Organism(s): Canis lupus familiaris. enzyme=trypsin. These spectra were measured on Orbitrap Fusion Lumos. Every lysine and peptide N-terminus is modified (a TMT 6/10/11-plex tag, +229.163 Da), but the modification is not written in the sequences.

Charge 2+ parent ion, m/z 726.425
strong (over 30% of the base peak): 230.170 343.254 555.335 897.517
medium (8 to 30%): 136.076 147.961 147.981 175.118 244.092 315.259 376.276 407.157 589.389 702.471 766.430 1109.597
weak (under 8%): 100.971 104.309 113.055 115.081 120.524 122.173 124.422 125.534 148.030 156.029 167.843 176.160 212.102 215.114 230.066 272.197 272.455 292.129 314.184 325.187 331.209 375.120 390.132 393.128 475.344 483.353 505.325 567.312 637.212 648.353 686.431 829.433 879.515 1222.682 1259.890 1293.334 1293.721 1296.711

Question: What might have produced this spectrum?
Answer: LPDPNLLEVGR
Confidence: secure

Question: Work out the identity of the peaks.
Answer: 175.118: y1, 212.102: internal PN, 215.114: y2-NH3, 230.170: whole tag, 314.184: y3-NH3, 315.259: a1, 325.187: internal PNL, 331.209: y3, 343.254: b1, 555.335: b3, 567.312: internal PNLLE, 766.430: b5, 879.515: b6, 897.517: y8, 1109.597: y10

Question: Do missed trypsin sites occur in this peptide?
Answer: None.